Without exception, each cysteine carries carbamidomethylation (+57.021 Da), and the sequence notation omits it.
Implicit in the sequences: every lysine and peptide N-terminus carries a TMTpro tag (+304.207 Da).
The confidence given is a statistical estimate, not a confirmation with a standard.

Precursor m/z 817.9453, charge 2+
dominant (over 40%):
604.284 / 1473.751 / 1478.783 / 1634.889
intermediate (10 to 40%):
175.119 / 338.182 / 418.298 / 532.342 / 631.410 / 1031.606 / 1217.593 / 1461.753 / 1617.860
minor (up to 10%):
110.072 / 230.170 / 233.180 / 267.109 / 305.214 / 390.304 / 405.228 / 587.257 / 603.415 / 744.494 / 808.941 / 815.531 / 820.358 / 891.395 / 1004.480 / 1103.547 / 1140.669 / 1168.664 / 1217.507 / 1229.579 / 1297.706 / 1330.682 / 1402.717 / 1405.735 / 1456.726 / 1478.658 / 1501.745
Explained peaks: y1 = 175.119, y2 = 338.182, y4 = 604.284, y6 = 820.358, y7 = 891.395, y8 = 1004.480, y9 = 1103.547, y10 = 1217.593, b1 = 418.298, b2 = 532.342, b3 = 631.410, b4 = 744.494, b5 = 815.531, b7 = 1031.606, b8 = 1168.664, b9 = 1297.706, y4-17 = 587.257, a1 = 390.304, a3 = 603.415, a8 = 1140.669, p-18^2+ = 808.941, p = 1634.889, internal-HE = 267.109, immonium H = 110.072, cleaved tag = 305.214
Call: LNVIATDHEYR
Estimated probability: 99%
Modifications: only the fixed ones; Molecular formula: C66[13C]7H116N18[15N]2O22; Bonds covered: 9 of 10; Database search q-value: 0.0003; Protein match: Collagen alpha-1(VI) chain (COL6A1, A0A9F2R3C1); Observed mass: 1633.876 Da; Order taken from the database: T6-D7

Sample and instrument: The sample under study is from Python bivittatus. Recorded for this sample: material: heart ventricle tissue; mixed: pooled feeding timepoints (TMT multiplex). Proteins were digested with trypsin. Data were collected on Q Exactive HF-X. Processing: isotope clusters collapsed and converted to charge 1; other peaks left as measured.